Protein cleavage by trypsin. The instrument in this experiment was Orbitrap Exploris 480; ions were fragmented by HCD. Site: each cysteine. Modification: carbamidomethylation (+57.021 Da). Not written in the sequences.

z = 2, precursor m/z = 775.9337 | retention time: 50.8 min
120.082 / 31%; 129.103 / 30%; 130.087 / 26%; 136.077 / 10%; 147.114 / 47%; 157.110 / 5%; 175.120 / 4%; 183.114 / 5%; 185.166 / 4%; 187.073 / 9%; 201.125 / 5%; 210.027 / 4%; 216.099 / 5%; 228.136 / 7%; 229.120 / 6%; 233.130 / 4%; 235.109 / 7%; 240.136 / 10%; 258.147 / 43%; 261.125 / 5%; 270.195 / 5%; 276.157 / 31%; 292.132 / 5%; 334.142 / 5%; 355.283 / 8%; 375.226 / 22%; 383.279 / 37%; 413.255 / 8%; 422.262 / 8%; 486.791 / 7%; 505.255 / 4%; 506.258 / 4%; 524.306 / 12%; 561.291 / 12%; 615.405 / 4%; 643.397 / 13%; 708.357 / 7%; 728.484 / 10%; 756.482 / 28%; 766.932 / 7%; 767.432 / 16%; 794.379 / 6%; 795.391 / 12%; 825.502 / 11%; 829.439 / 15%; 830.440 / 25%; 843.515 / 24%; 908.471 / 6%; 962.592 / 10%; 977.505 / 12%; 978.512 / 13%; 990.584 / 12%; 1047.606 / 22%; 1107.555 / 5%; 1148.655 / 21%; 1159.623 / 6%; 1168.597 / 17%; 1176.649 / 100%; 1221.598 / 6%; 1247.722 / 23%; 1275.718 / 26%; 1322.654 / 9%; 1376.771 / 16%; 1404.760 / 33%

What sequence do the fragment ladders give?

A precursor at m/z 775.9337 with charge 2+ means a neutral mass of 1549.853 Da.

We read the y series from the C-terminus, starting from water plus a proton (19.018):
y1 147.114: +128.096 = K
y2 276.157: +129.043 = E
y3 375.226: +99.069 = V
y 561.291: +186.065 = maybe W, or A + D, or E + G; order not shown
y 708.357: +147.066 = F
y 795.391: +87.034 = S
y 908.471: +113.080 = L/I
y 1168.597: +260.126 = maybe L/I + M(+15.99), or P + Y; order not shown
Taking the last y ion from MH+ leaves 382.26 = an unread stretch

Beginning at a proton (1.007), read the b ions from the N-terminus:
b2 270.195: +269.188 = maybe L/I + R; order not shown
b3 383.279: +113.084 = L/I
b5 643.397: +260.118 = maybe L/I + M(+15.99), or P + Y; order not shown
b6 756.482: +113.085 = L/I
b7 843.515: +87.033 = S
b8 990.584: +147.069 = F
b9 1047.606: +57.022 = G
b10 1176.649: +129.043 = E
b11 1275.718: +99.069 = V
b12 1404.760: +129.042 = E
Taking water and the last b ion from MH+ leaves 128.09 = K

What the steps support is [269.188 Da]L[260.118 Da]LSFGEVEK; they leave the rest open. Each L may be isoleucine.

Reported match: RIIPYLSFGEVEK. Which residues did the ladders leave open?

269.188 Da is RI, whose residues add up to 269.185.
260.118 Da is PY, whose residues add up to 260.116.
The peptide's calculated mass is 1549.850 Da.

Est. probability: 99%
Annotation: [(120.08, "imm(F)"), (129.10, "y1-H2O"), (130.09, "y1-NH3"), (136.08, "imm(Y)"), (147.11, "y1"), (183.11, "int. LS-H2O"), (187.07, "int. GE"), (201.13, "int. LS"), (229.12, "int. EV"), (233.13, "int. PY-CO"), (235.11, "int. SF"), (258.15, "y2-H2O"), (261.13, "int. PY"), (270.20, "b2"), (276.16, "y2"), (292.13, "int. SFG"), (334.14, "int. FGE"), (355.28, "a3"), (375.23, "y3"), (383.28, "b3"), (413.26, "b7-H2O 2+"), (422.26, "b7 2+"), (486.79, "b8-H2O 2+"), (524.31, "b9 2+"), (561.29, "y5"), (615.41, "a5"), (643.40, "b5"), (708.36, "y6"), (728.48, "a6"), (756.48, "b6"), (766.93, "prec-H2O 2+"), (767.43, "prec-NH3 2+"), (795.39, "y7"), (825.50, "b7-H2O"), (843.52, "b7"), (908.47, "y8"), (962.59, "a8"), (990.58, "b8"), (1047.61, "b9"), (1148.66, "a10"), (1159.62, "b10-NH3"), (1168.60, "y10"), (1176.65, "b10"), (1247.72, "a11"), (1275.72, "b11"), (1376.77, "a12"), (1404.76, "b12")]